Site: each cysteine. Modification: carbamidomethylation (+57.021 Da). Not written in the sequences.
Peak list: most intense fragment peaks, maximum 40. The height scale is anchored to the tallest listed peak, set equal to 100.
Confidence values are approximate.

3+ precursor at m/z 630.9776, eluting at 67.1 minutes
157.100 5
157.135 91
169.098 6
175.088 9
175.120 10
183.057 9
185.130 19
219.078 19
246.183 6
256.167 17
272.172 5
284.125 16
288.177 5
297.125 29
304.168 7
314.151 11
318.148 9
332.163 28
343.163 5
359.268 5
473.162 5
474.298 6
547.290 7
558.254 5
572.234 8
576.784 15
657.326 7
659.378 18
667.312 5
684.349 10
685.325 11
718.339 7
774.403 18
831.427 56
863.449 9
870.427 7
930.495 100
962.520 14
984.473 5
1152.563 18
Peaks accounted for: 175.12: y(1) +R; 547.29: y(5); 684.35: y(6) +H; 870.43: y(7) +W; 984.47: y(8) +N; 1152.56: y(10) +PA; 576.78: y(10)++; 718.34: y(13)++ +PAD; 185.13: b(2) +AL; 256.17: b(3) +A; 157.14: a(2); 284.13: PAD internal
Peptide: ALAAEPADPANWHSGVER [0.99]
Modified residues: none; Calculated monoisotopic mass: 1889.9020 Da; Precursor mass error: +4.7 ppm; Share of listed intensity explained: 35%; Bonds covered: 9 of 17; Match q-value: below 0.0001; Residues whose order the peaks leave open: A1-L2, A4-E5, P6-D8, P9-A10, S14-E17

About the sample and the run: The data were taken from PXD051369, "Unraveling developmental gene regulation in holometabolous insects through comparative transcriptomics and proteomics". The specimen is from Bombyx mori. The protease used was trypsin. The peptide ions were fragmented by HCD; the mass spectrometer was Orbitrap Exploris 480.